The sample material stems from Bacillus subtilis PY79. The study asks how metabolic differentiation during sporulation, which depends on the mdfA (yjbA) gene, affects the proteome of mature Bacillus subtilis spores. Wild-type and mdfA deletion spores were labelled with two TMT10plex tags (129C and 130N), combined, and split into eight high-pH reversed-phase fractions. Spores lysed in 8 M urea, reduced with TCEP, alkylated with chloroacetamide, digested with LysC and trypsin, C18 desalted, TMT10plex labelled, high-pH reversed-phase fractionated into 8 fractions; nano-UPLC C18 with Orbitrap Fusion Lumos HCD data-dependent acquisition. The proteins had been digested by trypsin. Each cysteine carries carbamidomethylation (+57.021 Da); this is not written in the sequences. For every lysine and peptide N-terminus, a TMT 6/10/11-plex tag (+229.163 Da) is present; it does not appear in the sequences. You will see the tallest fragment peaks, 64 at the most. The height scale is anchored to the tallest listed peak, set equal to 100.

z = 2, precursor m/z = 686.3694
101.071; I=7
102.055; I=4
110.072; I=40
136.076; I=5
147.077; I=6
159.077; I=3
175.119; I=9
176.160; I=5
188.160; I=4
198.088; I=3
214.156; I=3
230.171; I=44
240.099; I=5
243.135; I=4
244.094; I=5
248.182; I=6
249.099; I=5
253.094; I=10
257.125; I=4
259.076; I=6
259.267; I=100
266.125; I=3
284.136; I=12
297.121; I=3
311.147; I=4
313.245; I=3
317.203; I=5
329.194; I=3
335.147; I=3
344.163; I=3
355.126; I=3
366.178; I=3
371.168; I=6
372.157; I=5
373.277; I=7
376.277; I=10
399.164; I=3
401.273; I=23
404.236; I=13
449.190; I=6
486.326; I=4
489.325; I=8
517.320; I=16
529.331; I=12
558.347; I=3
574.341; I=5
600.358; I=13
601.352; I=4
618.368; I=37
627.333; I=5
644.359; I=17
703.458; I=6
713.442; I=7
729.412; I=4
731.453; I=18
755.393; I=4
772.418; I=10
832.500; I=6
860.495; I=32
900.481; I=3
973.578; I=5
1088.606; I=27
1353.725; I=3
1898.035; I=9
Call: SSITIELN[Deamidated]HQ
Certainty: confident
PTMs: deamidation on N8 | Calculated monoisotopic mass: 1370.7244 Da | Precursor mass error: -0.1 ppm | Matched intensity: 48% | Bonds covered: 9 of 9
Fragment matches: Q immonium at 101.071; E immonium at 102.055; H immonium at 110.072; y1 at 147.077; cleaved tag at 230.171; y2-H2O at 266.125; y2 at 284.136; b1 at 317.203; int. LN[Deamidated]H at 366.178; y3 at 399.164; b2 at 404.236; a3 at 489.325; b3 at 517.320; b4-H2O at 600.358; b4 at 618.368; a5 at 703.458; b5-H2O at 713.442; b5 at 731.453; a6 at 832.500; b6 at 860.495; b7 at 973.578; b8 at 1088.606